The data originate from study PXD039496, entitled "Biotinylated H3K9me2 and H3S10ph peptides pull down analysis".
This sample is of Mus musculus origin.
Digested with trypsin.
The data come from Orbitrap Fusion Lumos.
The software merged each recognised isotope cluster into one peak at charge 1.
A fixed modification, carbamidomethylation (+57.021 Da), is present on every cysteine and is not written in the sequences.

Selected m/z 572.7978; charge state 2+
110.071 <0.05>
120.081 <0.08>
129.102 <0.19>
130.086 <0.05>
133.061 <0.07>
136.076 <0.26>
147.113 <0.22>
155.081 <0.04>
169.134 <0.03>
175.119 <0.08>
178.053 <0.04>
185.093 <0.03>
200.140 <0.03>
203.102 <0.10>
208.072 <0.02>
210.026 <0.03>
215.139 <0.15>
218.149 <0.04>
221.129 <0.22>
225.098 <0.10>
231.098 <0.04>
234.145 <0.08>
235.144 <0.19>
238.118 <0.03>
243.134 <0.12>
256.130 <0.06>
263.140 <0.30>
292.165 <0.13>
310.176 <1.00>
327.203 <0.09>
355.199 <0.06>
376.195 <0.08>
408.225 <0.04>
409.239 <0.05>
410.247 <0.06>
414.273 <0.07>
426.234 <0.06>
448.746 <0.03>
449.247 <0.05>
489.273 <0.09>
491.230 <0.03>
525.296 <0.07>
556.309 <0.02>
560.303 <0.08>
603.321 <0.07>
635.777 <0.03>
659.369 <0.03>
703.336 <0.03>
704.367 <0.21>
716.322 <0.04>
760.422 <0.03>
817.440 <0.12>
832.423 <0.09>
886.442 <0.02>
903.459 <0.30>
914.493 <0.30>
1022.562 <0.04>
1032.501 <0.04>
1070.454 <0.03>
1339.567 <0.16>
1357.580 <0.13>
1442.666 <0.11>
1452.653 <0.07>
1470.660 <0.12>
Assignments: 147.113 (y1), 489.273 (y5), 560.303 (y6), 659.369 (y7), 760.422 (y8), 817.440 (y9), 914.493 (y10), 231.098 (b2), 129.102 (y1-H2O), 130.086 (y1-NH3), 448.746 (y10-H2O^2), 203.102 (a2)
Best match: TEPGTVAAAAEK
Confidence: 95%
Mods: none; Elemental formula: C48H81N13O19; Calculated monoisotopic mass: 1143.5772 Da; Precursor error: +3.4 ppm; Share of listed intensity explained: 20%; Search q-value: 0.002; Protein match: Testis-specific Y-encoded-like protein 1 (Tspyl1, O88852); Location: 110-121; Protein's organism: Mus musculus; Order not shown by the fragments: T1-E2, A8-E11